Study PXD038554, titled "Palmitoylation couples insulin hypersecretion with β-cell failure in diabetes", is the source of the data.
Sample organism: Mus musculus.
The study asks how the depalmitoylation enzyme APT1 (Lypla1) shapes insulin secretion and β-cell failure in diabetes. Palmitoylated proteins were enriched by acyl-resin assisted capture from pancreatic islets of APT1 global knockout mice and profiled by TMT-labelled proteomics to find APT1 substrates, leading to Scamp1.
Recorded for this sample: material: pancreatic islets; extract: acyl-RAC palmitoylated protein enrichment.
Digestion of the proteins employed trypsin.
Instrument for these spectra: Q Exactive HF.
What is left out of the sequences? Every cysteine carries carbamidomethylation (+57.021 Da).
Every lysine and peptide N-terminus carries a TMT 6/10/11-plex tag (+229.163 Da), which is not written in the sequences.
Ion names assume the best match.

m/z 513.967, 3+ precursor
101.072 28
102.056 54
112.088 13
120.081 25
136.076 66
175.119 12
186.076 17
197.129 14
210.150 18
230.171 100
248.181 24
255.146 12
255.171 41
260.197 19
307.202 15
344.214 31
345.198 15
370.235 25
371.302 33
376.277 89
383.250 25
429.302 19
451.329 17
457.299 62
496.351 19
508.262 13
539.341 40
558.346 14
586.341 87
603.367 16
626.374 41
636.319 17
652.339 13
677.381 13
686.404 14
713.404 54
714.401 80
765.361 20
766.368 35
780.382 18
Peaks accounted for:
376.28 y1 +K
539.34 y2 +Y
626.37 y3 +S
713.40 y4 +S
344.21 b1 +N
457.30 b2 +I
586.34 b3 +E
714.40 b4 +Q
429.30 a2
558.35 a3
686.40 a4
101.07 imm Q
102.06 imm E
136.08 imm Y
230.17 whole tag
Candidate: NIEQISSYK (almost certain)
Mods: only the fixed ones; Calculated monoisotopic mass: 1538.8710 Da; Matched intensity: 61%; Bonds covered: 8 of 8; Protein match: Keratin, type I cytoskeletal 10 (KRT10, P13645); Cleavage: one end was not made by the enzyme